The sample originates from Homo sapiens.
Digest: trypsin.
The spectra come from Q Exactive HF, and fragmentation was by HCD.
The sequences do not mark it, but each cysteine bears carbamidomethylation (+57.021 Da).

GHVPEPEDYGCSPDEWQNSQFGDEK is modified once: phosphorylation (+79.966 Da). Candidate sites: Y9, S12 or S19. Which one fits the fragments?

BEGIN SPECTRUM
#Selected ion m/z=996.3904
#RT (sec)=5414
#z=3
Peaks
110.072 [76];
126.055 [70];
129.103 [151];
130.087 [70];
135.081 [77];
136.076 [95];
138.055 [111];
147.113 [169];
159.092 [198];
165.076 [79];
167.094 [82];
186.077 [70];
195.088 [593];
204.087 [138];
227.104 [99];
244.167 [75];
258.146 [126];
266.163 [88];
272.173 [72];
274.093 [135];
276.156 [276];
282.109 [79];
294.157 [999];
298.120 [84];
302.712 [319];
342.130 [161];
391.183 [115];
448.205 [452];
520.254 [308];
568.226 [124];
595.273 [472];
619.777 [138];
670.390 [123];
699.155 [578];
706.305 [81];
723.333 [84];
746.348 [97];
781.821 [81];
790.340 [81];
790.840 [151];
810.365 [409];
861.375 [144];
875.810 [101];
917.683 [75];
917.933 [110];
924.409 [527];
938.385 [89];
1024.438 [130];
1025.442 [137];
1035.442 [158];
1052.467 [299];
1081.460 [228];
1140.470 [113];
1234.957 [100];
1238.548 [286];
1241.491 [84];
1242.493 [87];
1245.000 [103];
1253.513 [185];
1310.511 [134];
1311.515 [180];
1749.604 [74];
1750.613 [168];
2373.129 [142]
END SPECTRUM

The residue carrying it is S12: GHVPEPEDYGCS[Phospho]PDEWQNSQFGDEK. Take b9 at 1024.438, b10 at 1081.460 and b11 at 1241.491: this evidence fits S12 and not Y9. The ions y7 at 810.365, y8 at 924.409 and y9 at 1052.467 fit S12 and not S19.

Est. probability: 99%
Peak identities:
y1 147.113
y2 276.156
y3 391.183
y4 448.205
y5 595.273
y6 723.333
y7 810.365
y8 924.409
y9 1052.467
y10 1238.548
y10^2 619.777
y13^2 790.340
b2 195.088
b3 294.157
b5 520.254
b7 746.348
b8 861.375
b9 1024.438
b10 1081.460
b11 1241.491
b15 1749.604
y1-18 129.103
y1-17 130.087
y2-18 258.146
y6-17 706.305
y9-17 1035.442
y13-17^2 781.821
b12-98 1310.511
a2 167.094
a3 266.163
int PE 227.104
int PED 342.130
int PEPED 568.226
H immonium 110.072
Y immonium 136.076
W immonium 159.092
y13^2 13C 790.840
b9 13C 1025.442
b11 13C 1242.493
b12-98 13C 1311.515